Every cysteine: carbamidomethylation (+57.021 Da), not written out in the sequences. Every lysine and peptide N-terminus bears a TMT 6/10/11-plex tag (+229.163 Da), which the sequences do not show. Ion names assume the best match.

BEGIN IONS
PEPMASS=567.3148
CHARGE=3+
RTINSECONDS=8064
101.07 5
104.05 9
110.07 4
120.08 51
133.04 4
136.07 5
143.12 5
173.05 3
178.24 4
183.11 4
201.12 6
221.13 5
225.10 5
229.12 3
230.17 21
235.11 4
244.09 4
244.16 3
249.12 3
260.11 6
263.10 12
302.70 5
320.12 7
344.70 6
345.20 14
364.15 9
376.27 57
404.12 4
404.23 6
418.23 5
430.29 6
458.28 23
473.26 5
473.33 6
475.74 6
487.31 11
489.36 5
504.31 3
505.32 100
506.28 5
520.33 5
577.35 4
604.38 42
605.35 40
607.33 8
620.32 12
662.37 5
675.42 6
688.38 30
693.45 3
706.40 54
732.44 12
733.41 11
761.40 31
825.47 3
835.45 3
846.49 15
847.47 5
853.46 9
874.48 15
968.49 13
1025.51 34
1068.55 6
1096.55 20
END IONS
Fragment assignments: {"y1+": 376.27, "y2+": 505.32, "y3+": 604.38, "y3++": 302.70, "y4+": 675.42, "y5+": 732.44, "y6+": 847.47, "b1+": 345.20, "b2+": 458.28, "b3+": 605.35, "b4+": 706.40, "b5+": 853.46, "b6+": 968.49, "b7+": 1025.51, "b8+": 1096.55, "y2-H2O+": 487.31, "y2-H2O++": 244.16, "b4-H2O+": 688.38, "b5-H2O+": 835.45, "a2+": 430.29, "a3+": 577.35, "a5+": 825.47, "a8+": 1068.55, "internal DG": 173.05, "internal VE-CO": 201.12, "internal FT-CO": 221.13, "internal VE": 229.12, "internal FD-CO": 235.11, "internal DGA": 244.09, "internal FT": 249.12, "internal FD": 263.10, "internal FDG": 320.12, "internal TFD": 364.15, "imm F": 120.08, "cleaved tag": 230.17}
Match: DIFTFDGAVEK
Match probability: 99%
Modified residues: only the fixed ones; Elemental formula: C73[13C]8H124N14[15N]2O23; Mass error: -0.5 ppm; Intensity explained: 76%; Cleavages seen: 10 of 10; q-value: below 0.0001; Neutral mass: 1698.923 Da

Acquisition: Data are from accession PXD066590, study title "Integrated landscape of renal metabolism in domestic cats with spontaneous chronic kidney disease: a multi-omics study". Species of origin: Felis catus. The sample: material: kidney cortex. For digestion, trypsin was used. Mass spectrometer used: Orbitrap Fusion Lumos.